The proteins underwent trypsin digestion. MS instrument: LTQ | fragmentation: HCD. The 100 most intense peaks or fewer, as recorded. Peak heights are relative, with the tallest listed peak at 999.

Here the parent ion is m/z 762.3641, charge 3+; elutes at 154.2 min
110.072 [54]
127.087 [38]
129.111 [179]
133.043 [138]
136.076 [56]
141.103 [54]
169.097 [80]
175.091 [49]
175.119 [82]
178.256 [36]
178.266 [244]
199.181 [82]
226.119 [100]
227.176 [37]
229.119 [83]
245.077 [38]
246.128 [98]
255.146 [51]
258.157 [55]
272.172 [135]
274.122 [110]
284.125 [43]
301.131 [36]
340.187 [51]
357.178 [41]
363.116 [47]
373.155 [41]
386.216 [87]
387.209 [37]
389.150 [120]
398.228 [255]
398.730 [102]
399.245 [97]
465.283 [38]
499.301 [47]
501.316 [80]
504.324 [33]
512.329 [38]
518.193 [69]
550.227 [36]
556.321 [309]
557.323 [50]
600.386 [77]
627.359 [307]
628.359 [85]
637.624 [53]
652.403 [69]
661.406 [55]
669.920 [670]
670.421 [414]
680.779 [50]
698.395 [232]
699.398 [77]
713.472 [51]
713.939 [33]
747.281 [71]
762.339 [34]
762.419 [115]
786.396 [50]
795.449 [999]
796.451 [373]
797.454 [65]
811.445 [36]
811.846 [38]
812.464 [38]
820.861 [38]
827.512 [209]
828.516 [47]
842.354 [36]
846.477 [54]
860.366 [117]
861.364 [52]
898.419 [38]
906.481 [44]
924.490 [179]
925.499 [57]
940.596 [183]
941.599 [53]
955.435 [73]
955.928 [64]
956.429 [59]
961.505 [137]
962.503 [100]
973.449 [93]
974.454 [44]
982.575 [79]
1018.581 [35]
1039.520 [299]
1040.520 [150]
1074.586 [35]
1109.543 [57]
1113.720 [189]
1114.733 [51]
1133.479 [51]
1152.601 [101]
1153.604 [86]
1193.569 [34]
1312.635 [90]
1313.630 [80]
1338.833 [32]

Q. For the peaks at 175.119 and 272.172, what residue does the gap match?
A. The distance between the peaks is 97.053, which fits the residue mass of proline (P), 97.053.

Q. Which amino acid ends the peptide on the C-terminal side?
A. Arginine, written R.

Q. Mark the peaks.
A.
* 133.043 = imm(C(cam))
* 141.103 = PA-CO internal
* 169.097 = PA internal
* 175.091 = a2
* 175.119 = y1
* 199.181 = LL-CO internal
* 227.176 = LL internal
* 229.119 = LD internal
* 245.077 = DE internal
* 246.128 = LC(cam)-CO internal
* 255.146 = y2-NH3
* 272.172 = y2
* 274.122 = LC(cam) internal
* 284.125 = GPE internal
* 340.187 = PEL internal
* 363.116 = b3
* 386.216 = y3
* 387.209 = LLC(cam) internal
* 389.150 = C(cam)LD internal
* 398.228 = y8²⁺
* 398.730 = y8²⁺ 13C
* 499.301 = y4
* 518.193 = C(cam)LDE internal
* 556.321 = y5
* 557.323 = y5 13C
* 627.359 = y6
* 628.359 = y6 13C
* 698.395 = y7
* 699.398 = y7 13C
* 747.281 = b7
* 795.449 = y8
* 796.451 = y8 13C
* 797.454 = y8 13C2
* 842.354 = b8-H2O
* 860.366 = b8
* 861.364 = b8 13C
* 906.481 = y9-H2O
* 924.490 = y9
* 925.499 = y9 13C
* 955.435 = b9-H2O
* 973.449 = b9
* 974.454 = b9 13C
* 1039.520 = y10
* 1040.520 = y10 13C
* 1133.479 = b10
* 1152.601 = y11
* 1153.604 = y11 13C
* 1312.635 = y12
* 1313.630 = y12 13C

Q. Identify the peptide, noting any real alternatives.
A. AMC(cam)TGPELLC(cam)LDEPAAGLNPR
Certainty: 0.99

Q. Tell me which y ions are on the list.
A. y1, y2, y3, y4, y5, y6, y7, y8, y9, y10, y11 and y12.